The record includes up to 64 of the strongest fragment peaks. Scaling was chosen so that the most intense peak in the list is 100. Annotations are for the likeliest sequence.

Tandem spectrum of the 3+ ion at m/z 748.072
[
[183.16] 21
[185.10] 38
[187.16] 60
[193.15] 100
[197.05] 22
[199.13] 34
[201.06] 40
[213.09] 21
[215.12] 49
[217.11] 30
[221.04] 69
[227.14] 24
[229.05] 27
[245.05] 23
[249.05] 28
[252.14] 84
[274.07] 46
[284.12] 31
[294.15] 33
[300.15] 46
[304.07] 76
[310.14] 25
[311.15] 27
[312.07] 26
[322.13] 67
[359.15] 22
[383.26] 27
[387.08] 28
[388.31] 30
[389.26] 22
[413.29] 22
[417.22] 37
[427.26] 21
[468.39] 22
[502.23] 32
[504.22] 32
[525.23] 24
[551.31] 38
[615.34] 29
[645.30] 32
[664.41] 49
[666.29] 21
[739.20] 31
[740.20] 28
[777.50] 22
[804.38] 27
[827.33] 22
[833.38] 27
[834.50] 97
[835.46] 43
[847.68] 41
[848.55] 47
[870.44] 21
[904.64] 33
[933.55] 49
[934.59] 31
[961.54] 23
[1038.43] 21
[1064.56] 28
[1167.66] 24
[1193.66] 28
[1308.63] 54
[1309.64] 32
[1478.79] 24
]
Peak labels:
- 193.15: a2
- 221.04: b2
- 252.14: y2
- 294.15: a3
- 304.07: b3-18
- 322.13: b3
- 388.31: y3
- 417.22: b4-18
- 525.23: b10^2
- 551.31: y4
- 664.41: y5
- 777.50: y6
- 804.38: y14^2
- 834.50: y7
- 835.46: y7 isotope
- 847.68: y15^2
- 904.64: y16^2
- 933.55: y8
- 934.59: y8 isotope
- 1064.56: y9
- 1193.66: y10
- 1308.63: y11
- 1309.64: y11 isotope
- 1478.79: y13
Match: GYTLLSEGIDEMVGIIYK(+8.01)PK(+8.01) (0.99)
Formula: C90[13C]12H164N18[15N]4O31S
Theoretical neutral mass: 2241.1938 Da
Bond coverage: 16 of 19
Measured neutral mass: 2241.194 Da

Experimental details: The material is from Homo sapiens. Instrument used: Orbitrap Fusion. Fragment tolerance: 0.5 m/z.